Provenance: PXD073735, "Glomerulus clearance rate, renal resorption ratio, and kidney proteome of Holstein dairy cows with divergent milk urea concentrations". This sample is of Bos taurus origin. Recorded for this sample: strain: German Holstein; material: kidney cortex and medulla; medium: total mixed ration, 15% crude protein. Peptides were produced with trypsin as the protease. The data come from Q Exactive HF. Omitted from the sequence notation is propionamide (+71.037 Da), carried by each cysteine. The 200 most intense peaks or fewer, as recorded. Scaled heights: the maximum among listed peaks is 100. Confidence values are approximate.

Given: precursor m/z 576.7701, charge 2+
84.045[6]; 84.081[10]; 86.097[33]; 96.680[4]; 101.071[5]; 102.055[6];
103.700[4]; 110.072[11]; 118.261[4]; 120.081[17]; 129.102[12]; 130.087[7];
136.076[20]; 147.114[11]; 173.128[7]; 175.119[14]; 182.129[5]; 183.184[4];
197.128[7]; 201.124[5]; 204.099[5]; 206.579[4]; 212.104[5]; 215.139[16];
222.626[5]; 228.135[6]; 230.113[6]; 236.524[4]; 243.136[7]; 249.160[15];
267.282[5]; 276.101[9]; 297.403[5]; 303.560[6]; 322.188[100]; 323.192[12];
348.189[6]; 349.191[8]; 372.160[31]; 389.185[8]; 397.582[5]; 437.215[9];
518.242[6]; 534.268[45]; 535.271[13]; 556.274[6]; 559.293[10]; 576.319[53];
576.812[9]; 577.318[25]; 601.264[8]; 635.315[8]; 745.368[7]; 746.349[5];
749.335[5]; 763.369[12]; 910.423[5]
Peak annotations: 84.045 is E-H2O immonium, 86.097 is L/I immonium, 101.071 is Q immonium, 102.055 is a1, 120.081 is F immonium, 175.119 is y1, 212.104 is int(QT-H2O), 215.139 is a2, 230.113 is int(QT), 243.136 is b2, 276.101 is int(M[+15.9949]Q), 322.188 is y2, 323.192 is y2 M+1, 372.160 is b3-H2O, 389.185 is int(LM[+15.9949]Q), 437.215 is y3, 534.268 is y4, 535.271 is y4 M+1, 601.264 is b5-H2O, 635.315 is y5, 745.368 is y6-H2O, 746.349 is y6-NH3, 763.369 is y6
Suggested sequence: ELM[+15.9949]QTPN[+0.9840]FR
Probability correct: 0.99
Mass error: -2.1 ppm | From protein: Glycerol-3-phosphate dehydrogenase [NAD(+)], cytoplasmic (GPD1, Q5EA88) | Protein positions: 179-187